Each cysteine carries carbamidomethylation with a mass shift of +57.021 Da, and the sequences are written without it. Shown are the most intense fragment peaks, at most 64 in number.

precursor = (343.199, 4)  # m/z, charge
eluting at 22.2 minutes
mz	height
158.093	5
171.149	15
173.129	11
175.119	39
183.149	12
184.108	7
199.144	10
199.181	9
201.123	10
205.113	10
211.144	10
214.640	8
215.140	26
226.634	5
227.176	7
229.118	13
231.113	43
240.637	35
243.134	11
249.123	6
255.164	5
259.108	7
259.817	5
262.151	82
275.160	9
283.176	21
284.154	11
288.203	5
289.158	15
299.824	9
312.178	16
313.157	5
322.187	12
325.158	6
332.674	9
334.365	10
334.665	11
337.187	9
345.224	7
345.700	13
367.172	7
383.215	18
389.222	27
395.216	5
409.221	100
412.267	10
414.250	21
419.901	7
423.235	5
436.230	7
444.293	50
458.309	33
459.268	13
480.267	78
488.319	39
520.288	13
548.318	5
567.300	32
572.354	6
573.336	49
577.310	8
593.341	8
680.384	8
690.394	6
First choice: LGTHALPLSPAHR
Estimated probability: 99%
Mods: none
Formula: C61H100N20O16
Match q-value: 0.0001
Protein match: Uncharacterized protein (TGME49_235420, S8GE84)
Location: 890-902
Species: Toxoplasma gondii
Marked peaks: 175.12 is y1, 312.18 is y2, 383.22 is y3, 480.27 is y4, 240.64 is y4++, 567.30 is y5, 284.15 is y5++, 680.38 is y6, 389.22 is y7++, 259.82 is y7+++, 409.22 is b4, 205.11 is b4++, 593.34 is b6, 690.39 is b7, 345.70 is b7++, 158.09 is y1-NH3, 322.19 is int. HAL, 367.17 is int. GTHA, 423.24 is int. THAL

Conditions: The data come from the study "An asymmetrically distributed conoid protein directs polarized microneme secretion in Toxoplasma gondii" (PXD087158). Sampled organism(s): Toxoplasma gondii ME49. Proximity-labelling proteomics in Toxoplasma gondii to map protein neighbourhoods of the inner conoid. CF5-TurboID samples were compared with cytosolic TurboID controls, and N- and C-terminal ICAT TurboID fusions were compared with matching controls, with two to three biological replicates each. Sample conditions: extract: streptavidin enrichment of biotinylated proteins, in-gel tryptic digest. The peptides come from proteins digested with trypsin.